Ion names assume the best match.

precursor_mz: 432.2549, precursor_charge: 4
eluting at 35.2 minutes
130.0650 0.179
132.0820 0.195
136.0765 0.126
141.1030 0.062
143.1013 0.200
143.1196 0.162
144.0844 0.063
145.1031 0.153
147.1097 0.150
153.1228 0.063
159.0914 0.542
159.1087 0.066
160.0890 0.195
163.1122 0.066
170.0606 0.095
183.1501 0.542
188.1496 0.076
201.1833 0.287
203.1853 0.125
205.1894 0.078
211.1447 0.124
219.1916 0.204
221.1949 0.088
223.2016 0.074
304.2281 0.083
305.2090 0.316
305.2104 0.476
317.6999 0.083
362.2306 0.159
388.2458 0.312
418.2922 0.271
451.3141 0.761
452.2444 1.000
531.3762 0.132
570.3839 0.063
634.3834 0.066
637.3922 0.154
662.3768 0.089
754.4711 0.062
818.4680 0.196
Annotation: y1 at 451.3141 | y2 at 637.3922 | b1 at 452.2444 | b3 at 662.3768 | b5 at 818.4680 | b5-CH4SO at 754.4711 | a3 at 634.3834 | immonium W at 159.0914 | tag ion at 305.2104
Possible sequences:
  [+304.2054]-M[+15.9949]PLVGLGTWK[+304.2054] 50%
  [+304.2054]-M[+15.9949]PIVGLGTWK[+304.2054] 50%
Measured neutral mass: 1724.990 Da

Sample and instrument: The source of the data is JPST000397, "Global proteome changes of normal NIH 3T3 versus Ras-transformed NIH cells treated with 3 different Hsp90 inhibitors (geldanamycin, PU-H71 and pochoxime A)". The sample is from Mus musculus. Sample details: material: cultured fibroblast cells; time: 24 h treatment; medium: DMEM with 10% fetal bovine serum; mixed in run: normal NIH-3T3 and Ras-transformed NIH-3T3 cells treated with vehicle (DMSO), geldanamycin, PU-H71 or pochoxime A. Digestion enzyme: trypsin. Mass spectrometer used: TripleTOF 5600.